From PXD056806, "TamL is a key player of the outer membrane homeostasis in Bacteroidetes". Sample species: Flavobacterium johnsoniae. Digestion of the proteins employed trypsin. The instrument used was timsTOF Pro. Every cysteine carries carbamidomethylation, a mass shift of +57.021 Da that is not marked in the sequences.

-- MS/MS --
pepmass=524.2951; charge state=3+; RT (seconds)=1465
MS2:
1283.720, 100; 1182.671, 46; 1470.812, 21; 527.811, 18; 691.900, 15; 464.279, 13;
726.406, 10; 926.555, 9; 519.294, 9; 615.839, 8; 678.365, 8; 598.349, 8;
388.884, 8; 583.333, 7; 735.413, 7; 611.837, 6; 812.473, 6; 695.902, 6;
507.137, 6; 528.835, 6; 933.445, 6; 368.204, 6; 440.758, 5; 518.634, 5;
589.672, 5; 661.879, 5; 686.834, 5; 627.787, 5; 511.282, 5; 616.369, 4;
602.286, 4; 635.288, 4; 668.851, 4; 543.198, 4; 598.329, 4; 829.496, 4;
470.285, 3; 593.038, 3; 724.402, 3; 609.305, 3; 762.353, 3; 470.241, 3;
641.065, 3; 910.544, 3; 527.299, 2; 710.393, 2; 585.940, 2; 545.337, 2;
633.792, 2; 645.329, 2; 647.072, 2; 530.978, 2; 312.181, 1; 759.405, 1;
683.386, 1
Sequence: TSVTQQPTIAVNRR
Assignment confidence: 0.99
Modified residues: none
Chemical formula: C65H115N23O22
Monoisotopic mass: 1569.8587 Da
Explained intensity: 54%
Backbone bonds with an ion: 7 of 13
Order not fixed by the main ion series: T8-R14
Peak labels: 1283.720 (y11+); 1182.671 (y10+); 527.811 (y9++); 691.900 (y12++); 726.406 (y13-H2O++); 926.555 (y8+); 519.294 (y9-NH3++); 598.349 (y5-NH3+); 735.413 (y13++); 812.473 (y7-NH3+); 829.496 (y7+); 683.386 (y12-NH3++)